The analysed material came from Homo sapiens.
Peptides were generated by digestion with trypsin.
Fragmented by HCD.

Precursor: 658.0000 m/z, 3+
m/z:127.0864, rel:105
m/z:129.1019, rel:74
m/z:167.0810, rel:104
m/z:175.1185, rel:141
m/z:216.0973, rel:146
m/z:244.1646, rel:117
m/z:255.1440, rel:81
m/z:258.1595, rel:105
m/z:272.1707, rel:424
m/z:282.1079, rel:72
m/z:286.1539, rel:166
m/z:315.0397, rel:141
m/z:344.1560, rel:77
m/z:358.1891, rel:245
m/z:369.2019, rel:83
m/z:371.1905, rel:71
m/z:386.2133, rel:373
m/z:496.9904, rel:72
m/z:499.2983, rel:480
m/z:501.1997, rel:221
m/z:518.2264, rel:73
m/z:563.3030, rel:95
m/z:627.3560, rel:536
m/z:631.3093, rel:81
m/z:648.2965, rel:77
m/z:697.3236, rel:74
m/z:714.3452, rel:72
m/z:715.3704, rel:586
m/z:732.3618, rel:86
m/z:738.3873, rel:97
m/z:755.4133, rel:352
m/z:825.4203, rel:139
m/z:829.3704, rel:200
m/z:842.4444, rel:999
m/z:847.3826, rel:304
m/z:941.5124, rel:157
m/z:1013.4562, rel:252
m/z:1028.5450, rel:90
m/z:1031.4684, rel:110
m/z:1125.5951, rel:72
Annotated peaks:
m/z 175.1185: y(1)
m/z 272.1707: y(2)
m/z 386.2133: y(3)
m/z 499.2983: y(4)
m/z 627.3560: y(5)
m/z 755.4133: y(6)
m/z 842.4444: y(7)
m/z 941.5124: y(8)
m/z 1028.5450: y(9)
m/z 1125.5951: y(10)
m/z 563.3030: y(10) 2+
m/z 371.1905: b(3)
m/z 518.2264: b(4)
m/z 631.3093: b(5)
m/z 732.3618: b(6)
m/z 847.3826: b(7)
m/z 1031.4684: b(9)
m/z 255.1440: y(2)-NH3
m/z 738.3873: y(6)-NH3
m/z 825.4203: y(7)-NH3
m/z 501.1997: b(4)-NH3
m/z 714.3452: b(6)-H2O
m/z 829.3704: b(7)-H2O
m/z 1013.4562: b(9)-H2O
m/z 216.0973: internal SQ
m/z 344.1560: internal SQQ
Sequence: QLEM(+15.99)LTDPSVSQQINPR (99%)
PTMs: oxidation on M4
Precursor mass error: +2.5 ppm
Explained intensity: 74%
Neutral mass: 1970.978 Da
Order taken from the database: Q1-E3